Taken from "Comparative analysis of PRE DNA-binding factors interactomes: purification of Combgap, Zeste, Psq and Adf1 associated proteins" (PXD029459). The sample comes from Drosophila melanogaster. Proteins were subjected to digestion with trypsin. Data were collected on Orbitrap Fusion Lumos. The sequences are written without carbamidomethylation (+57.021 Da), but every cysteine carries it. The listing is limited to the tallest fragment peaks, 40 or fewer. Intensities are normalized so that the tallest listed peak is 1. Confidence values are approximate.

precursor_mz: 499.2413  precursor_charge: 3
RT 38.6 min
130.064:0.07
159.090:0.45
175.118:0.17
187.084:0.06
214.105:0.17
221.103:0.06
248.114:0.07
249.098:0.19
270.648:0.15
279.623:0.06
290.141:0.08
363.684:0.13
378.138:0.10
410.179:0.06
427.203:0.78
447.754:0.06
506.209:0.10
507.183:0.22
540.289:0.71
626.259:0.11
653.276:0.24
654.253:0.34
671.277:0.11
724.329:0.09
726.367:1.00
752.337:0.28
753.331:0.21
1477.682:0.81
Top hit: QHEEFVWLHDR
Conf.: very high
Calculated monoisotopic mass: 1494.7004 Da
Cleavages seen: 6 of 10
Protein's organism: Drosophila melanogaster
Observed mass: 1494.702 Da
Labelled peaks: 175.118 [y1 +R], 290.141 [y2 +D], 427.203 [y3 +H], 214.105 [y3++], 540.289 [y4 +L], 270.648 [y4++], 726.367 [y5 +W], 363.684 [y5++], 671.277 [b5], 410.179 [y3-NH3], 248.114 [b2-H2O], 249.098 [b2-NH3], 378.138 [b3-NH3], 507.183 [b4-NH3], 654.253 [b5-NH3], 752.337 [b6-H2O], 159.090 [W immonium]